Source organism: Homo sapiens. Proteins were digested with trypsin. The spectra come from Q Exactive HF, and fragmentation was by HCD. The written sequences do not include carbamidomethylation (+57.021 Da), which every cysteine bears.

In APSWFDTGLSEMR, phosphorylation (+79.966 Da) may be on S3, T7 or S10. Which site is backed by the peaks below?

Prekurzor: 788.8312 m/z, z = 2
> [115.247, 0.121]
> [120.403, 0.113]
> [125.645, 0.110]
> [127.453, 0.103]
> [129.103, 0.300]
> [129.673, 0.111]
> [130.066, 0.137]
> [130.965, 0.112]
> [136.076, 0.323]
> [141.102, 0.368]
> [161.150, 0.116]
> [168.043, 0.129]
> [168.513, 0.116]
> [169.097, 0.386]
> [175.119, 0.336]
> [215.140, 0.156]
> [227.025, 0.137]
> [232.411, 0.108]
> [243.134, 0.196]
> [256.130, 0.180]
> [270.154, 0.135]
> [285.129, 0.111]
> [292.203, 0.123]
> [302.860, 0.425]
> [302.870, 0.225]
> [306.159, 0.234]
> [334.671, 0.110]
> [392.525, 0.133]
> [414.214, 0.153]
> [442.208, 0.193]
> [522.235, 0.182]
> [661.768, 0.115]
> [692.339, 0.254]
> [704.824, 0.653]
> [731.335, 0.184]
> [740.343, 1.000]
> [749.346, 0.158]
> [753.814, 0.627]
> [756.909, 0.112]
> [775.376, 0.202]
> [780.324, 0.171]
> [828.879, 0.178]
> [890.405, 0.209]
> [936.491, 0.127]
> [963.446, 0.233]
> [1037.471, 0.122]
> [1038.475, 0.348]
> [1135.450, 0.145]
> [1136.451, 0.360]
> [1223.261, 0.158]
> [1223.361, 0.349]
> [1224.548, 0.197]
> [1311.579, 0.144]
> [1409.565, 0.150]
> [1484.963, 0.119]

So it is T7: APSWFDT[Phospho]GLSEMR. The assignment to T7 agrees with y_4 at 522.235 and y_6 at 692.339, while the assignment to S10 does not. Agreement with b_3 at 256.130, b_4 at 442.208 and y_9 at 1135.450 is found for T7 but not for S3.

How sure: 99%
Fragment ions:
- a_2, 141.102
- b_2, 169.097
- y_1, 175.119
- b_3, 256.130
- y_2, 306.159
- a_4, 414.214
- b_4, 442.208
- y_4, 522.235
- y_6, 692.339
- y_7-H3PO4, 775.376
- y_8-H3PO4, 890.405
- y_9-H3PO4, 1037.471
- y_9, 1135.450